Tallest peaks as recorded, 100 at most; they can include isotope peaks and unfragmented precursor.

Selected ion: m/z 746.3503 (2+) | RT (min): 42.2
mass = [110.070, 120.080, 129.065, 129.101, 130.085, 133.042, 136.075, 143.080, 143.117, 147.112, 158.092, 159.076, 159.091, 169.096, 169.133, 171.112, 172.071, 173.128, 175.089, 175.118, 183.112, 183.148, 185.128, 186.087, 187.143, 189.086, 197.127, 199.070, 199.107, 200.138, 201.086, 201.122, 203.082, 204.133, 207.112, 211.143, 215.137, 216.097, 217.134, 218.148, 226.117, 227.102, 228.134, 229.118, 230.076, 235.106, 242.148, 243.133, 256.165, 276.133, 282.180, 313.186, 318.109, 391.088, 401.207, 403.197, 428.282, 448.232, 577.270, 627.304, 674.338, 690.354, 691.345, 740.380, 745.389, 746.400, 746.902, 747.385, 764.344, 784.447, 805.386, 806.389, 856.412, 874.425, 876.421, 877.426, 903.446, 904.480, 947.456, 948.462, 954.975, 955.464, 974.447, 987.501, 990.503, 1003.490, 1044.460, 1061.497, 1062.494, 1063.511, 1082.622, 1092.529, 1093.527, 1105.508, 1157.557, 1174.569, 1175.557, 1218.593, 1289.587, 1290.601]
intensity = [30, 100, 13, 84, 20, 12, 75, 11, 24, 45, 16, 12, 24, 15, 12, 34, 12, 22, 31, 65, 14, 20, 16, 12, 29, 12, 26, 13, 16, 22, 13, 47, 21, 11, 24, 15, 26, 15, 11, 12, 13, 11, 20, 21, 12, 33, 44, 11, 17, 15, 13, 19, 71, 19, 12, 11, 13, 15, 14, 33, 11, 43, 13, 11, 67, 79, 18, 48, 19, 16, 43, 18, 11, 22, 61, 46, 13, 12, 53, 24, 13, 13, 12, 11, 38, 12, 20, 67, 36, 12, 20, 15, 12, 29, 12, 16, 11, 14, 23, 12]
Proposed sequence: MADLNAADIEAAMR [very strong, 99%]
Calculated monoisotopic mass: 1490.6857 Da | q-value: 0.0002
Peak labels:
- b3, 318.109
- y10, 1061.497
- y1, 175.118
- y8, 876.421
- y9, 947.456
- y8 iso1, 877.426
- y7, 805.386
- y6, 690.354
- y10 iso1, 1062.494
- a2, 175.089
- y9 iso1, 948.462
- b2, 203.082
- b10, 1044.460
- y7 iso1, 806.389
- y11, 1174.569
- y1-NH3, 158.092
- y4, 448.232
- y5, 577.270
- y11-NH3, 1157.557
- y7++, 403.197

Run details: Recorded for this sample: organism: human gut metagenome; material: feces (ex vivo cultured gut microbiota). For digestion, trypsin was used. Data were collected with HCD fragmentation on Orbitrap Exploris 480.